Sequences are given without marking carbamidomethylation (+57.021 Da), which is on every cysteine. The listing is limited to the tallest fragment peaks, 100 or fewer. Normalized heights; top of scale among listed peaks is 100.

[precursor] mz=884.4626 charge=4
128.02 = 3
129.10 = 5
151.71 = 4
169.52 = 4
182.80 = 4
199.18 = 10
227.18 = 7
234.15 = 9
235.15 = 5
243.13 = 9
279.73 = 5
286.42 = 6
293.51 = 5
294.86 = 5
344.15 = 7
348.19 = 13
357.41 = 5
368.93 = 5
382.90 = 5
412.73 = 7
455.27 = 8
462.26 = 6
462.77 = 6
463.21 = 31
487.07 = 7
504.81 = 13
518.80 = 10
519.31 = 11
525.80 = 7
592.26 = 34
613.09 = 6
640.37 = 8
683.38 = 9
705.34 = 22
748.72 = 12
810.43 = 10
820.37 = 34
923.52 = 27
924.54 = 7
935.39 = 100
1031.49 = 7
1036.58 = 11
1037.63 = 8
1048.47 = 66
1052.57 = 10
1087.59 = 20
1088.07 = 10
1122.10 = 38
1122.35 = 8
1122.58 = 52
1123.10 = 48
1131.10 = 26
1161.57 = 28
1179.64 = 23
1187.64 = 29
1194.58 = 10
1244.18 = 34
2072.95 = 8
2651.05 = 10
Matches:
  VPEDKLQIIIEVTEMLHNASLLIDDIEDNSK (prob. 0.90)
Formula: C154H256N38O54S | Calculated monoisotopic mass: 3533.8175 Da | Explained intensity: 68% | Bond coverage: 14 of 30 | Protein match: Geranylgeranyl pyrophosphate synthase (GGPS1, O95749) | Residues: 41-71 | Taxon: Homo sapiens | Neutral mass: 3533.821 Da
Peak annotations: 234.15 y2, 348.19 y3, 463.21 y4, 592.26 y5, 705.34 y6, 820.37 y7, 935.39 y8, 1048.47 y9, 1161.57 y10, 810.43 b7, 923.52 b8, 462.26 b8^2+, 518.80 b9^2+, 1087.59 b19^2+, 1131.10 b20^2+, 1187.64 b21^2+, 1244.18 b22^2+, 129.10 y1-H2O, 1122.10 b20-H2O^2+, 1122.58 b20-NH3^2+, 199.18 int. II-CO, 227.18 int. II, 243.13 int. IE, 344.15 int. IDD, 519.31 b9^2+ isotope

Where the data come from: The origin of the sample is Homo sapiens. Protease used: trypsin. The fragmentation method was HCD.